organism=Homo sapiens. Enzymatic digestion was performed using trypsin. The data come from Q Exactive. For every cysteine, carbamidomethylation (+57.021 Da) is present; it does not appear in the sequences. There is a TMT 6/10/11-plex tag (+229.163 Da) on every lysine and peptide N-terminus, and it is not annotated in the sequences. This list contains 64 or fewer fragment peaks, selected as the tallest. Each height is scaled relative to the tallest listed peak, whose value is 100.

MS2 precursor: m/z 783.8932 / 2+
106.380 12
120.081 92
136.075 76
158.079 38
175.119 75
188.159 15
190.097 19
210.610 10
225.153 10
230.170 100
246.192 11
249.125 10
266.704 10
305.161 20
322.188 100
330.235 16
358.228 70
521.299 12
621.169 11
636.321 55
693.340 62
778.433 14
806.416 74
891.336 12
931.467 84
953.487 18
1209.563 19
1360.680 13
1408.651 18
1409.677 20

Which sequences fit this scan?
QYDGIFYEFR [high, 99%]

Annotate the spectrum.
ion	m/z
immonium F	120.081
immonium Y	136.075
y1	175.119
tag ion	230.170
y2-17	305.161
y2	322.188
a1	330.235
b1	358.228
b2	521.299
b3	636.321
b4	693.340
a5	778.433
b5	806.416
y7	931.467
b6	953.487
y9	1209.563